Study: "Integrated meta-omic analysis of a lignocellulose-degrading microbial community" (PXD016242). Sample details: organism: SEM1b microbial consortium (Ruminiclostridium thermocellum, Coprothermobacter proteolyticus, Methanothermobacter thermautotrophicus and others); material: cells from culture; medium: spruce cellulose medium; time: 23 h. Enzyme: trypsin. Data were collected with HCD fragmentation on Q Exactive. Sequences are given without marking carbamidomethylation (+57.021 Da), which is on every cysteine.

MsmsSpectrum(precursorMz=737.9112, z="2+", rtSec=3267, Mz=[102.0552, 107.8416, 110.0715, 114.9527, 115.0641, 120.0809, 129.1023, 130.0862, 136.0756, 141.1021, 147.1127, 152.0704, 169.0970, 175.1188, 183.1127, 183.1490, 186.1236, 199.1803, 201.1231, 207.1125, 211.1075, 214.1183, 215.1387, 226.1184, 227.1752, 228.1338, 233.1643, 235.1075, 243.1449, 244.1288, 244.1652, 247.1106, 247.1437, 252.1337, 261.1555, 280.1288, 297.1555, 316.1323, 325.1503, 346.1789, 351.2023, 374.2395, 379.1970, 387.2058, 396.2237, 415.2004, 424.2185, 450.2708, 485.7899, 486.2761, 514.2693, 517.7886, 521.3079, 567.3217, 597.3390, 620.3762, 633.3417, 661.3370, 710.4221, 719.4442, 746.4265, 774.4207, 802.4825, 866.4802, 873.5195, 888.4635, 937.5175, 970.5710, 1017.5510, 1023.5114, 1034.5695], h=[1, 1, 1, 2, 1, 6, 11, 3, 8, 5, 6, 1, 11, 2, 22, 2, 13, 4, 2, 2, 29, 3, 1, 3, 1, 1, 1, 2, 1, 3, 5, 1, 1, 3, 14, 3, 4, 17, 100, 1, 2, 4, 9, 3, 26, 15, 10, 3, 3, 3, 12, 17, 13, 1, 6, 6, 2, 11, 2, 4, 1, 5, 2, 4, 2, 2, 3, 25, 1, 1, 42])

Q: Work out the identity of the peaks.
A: {"y1 +K": 147.1127, "y2 +N": 261.1555, "y3 +I": 374.2395, "y4 +F": 521.3079, "y5 +V": 620.3762, "y6 +V": 719.4442, "y7 +M(ox)": 866.4802, "y8 +A": 937.5175, "y9 +P": 1034.5695, "y9²⁺": 517.7886, "y10²⁺ +V": 567.3217, "b2 +QV": 228.1338, "y1-H2O": 129.1023, "y1-NH3": 130.0862, "y2-H2O": 243.1449, "y2-NH3": 244.1288, "y7-CH4SO": 802.4825, "y8-CH4SO": 873.5195, "y9-CH4SO": 970.5710, "y9-NH3": 1017.5510, "y9-CH4SO²⁺": 485.7899, "b2-NH3": 211.1075, "b3-NH3": 325.1503, "b4-NH3": 424.2185, "internal PA-CO": 141.1021, "internal PA": 169.0970, "internal VN-CO": 186.1236, "internal VN": 214.1183, "internal M(ox)V": 247.1106, "internal VF": 247.1437, "internal PAM(ox)": 316.1323, "internal M(ox)VV": 346.1789, "internal VPAM(ox)": 415.2004, "internal PAM(ox)VV": 514.2693, "internal PAM(ox)VVF": 661.3370, "Imm-F": 120.0809}

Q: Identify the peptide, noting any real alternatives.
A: QVNVPAM(ox)VVFINK [99%]